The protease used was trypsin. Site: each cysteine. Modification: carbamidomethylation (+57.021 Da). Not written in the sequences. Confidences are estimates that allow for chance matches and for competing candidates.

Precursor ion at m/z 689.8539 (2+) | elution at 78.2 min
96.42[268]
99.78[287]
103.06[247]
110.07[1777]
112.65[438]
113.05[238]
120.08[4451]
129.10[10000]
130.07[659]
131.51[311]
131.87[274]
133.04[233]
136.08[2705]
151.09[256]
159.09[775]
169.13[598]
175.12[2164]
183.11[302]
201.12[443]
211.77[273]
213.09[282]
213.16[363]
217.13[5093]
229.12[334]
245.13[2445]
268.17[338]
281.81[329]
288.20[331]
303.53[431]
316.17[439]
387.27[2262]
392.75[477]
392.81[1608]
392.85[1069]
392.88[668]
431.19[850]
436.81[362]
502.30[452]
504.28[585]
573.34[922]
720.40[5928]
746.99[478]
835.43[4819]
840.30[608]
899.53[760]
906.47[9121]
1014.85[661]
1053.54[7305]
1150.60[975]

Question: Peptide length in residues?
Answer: Length: 12 residues.

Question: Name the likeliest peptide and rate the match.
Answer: LDPFADFADVLR, almost certain, 99%

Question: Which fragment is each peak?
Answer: y8 at 906.47, y9 at 1053.54, y6 at 720.40, PF-CO internal at 217.13, y7 at 835.43, imm(F) at 120.08, PF internal at 245.13, y3 at 387.27, y1 at 175.12, y10 at 1150.60, y5 at 573.34, DPFA internal at 431.19, y4 at 502.30, a2 at 201.12, PFA internal at 316.17, VL internal at 213.16, b2 at 229.12, y2 at 288.20, DP internal at 213.09